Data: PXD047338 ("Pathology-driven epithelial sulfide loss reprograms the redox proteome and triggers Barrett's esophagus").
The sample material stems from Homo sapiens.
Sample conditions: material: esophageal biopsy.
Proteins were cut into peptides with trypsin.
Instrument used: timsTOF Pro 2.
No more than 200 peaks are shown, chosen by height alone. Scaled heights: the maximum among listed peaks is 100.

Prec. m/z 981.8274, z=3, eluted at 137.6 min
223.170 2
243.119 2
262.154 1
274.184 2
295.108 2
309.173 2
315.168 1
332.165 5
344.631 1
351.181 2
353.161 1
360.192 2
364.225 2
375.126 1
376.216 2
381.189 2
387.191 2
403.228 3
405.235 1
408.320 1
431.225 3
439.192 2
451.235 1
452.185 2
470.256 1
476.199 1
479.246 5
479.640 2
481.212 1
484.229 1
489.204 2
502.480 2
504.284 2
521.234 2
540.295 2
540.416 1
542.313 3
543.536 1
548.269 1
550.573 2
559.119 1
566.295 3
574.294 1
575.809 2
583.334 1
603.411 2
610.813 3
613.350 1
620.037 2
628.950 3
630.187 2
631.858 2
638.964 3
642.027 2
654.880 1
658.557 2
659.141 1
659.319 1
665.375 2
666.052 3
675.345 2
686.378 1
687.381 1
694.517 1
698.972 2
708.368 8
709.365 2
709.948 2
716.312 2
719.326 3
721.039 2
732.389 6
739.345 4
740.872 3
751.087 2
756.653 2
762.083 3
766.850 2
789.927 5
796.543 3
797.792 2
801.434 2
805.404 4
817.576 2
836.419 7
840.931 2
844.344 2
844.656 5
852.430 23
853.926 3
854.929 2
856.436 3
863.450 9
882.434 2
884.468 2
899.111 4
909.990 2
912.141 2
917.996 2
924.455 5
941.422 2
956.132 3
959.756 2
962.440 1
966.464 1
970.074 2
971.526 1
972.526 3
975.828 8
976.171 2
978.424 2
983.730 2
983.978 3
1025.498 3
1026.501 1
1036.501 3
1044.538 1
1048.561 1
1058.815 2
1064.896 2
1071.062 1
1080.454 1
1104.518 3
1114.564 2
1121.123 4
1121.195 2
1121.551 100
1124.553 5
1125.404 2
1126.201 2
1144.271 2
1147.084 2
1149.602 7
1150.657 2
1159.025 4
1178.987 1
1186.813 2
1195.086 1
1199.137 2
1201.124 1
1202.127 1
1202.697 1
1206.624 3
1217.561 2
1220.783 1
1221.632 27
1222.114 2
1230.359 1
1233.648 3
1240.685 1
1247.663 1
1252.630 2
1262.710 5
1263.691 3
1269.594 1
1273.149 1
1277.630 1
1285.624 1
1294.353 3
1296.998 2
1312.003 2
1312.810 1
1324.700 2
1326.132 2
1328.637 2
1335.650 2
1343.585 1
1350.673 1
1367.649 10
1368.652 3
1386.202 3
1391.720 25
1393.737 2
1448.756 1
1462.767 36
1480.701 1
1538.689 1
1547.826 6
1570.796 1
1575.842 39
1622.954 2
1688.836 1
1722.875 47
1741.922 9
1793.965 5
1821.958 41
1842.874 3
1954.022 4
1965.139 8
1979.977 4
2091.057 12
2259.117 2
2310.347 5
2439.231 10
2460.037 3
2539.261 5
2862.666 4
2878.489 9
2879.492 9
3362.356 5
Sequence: NHVQPYIPSILEALM[Oxidation]VPTSQGFTEVR isolated at M+1 [90%]
PTMs: oxidation on M15; Cleavages seen: 16 of 25; Species: Homo sapiens; Measured neutral mass: 2942.460 Da (M+1 peak); Order taken from the database: N1-V3, Q4-Y6, P8-S9, P17-S19, G21-F22, V25-R26
Interpreted peaks:
274.184 → y2
351.181 → b3
360.192 → int. LM[Oxidation]V
403.228 → y3
504.284 → y4
566.295 → b10-H2O++
610.813 → y11++
631.858 → b11++
708.368 → y6
709.365 → y6 iso1
739.345 → b6
740.872 → y13++
836.419 → y7
840.931 → y15++
852.430 → b7
975.828 → precursor-NH3+++
976.171 → precursor-NH3+++ iso1
1036.501 → b9
1104.518 → y10-NH3
1121.551 → y10
1149.602 → b10
1262.710 → b11
1326.132 → b24-H2O++
1367.649 → y12
1368.652 → y12 iso1
1391.720 → b12
1462.767 → b13
1575.842 → b14
1722.875 → b15
1821.958 → b16
2091.057 → y19
2439.231 → b22